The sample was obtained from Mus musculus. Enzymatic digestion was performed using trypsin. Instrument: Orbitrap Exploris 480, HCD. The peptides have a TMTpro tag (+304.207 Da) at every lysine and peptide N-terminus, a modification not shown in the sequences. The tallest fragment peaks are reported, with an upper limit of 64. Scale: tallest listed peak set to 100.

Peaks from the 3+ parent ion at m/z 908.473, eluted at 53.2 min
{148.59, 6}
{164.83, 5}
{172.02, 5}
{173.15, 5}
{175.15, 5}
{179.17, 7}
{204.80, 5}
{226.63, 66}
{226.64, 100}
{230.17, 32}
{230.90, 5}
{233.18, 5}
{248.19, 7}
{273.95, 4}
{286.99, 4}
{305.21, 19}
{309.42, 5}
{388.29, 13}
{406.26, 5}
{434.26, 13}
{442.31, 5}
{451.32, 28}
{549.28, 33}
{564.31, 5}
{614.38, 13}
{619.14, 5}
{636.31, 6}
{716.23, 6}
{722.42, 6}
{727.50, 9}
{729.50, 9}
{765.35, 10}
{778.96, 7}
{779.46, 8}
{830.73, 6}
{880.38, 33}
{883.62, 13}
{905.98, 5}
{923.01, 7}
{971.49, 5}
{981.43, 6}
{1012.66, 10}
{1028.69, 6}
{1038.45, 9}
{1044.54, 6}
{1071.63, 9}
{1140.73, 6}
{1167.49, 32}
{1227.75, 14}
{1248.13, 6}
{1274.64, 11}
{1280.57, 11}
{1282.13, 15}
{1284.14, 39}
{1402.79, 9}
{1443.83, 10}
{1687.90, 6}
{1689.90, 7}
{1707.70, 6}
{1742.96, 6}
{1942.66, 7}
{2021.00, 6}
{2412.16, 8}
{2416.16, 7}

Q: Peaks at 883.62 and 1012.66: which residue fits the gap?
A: Gap 129.04: glutamate (E), residue mass 129.04.

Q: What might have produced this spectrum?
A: EDSEDTGELSESQEKK
Certainty: secure

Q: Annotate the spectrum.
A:
| m/z | ion |
|---|---|
| 451.32 | y1 |
| 883.62 | y2 |
| 442.31 | y2²⁺ |
| 1012.66 | y3 |
| 1140.73 | y4 |
| 1227.75 | y5 |
| 614.38 | y5²⁺ |
| 1443.83 | y7 |
| 722.42 | y7²⁺ |
| 778.96 | y8²⁺ |
| 1742.96 | y10 |
| 1044.54 | y13²⁺ |
| 434.26 | b1 |
| 549.28 | b2 |
| 636.31 | b3 |
| 765.35 | b4 |
| 880.38 | b5 |
| 981.43 | b6 |
| 1038.45 | b7 |
| 1167.49 | b8 |
| 1280.57 | b9 |
| 406.26 | a1 |
| 305.21 | whole tag |
| 779.46 | y8²⁺ M+1 |

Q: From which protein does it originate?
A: SH3 domain-binding glutamic acid-rich protein (Sh3bgr, Q9WUZ7), residues 144 to 159.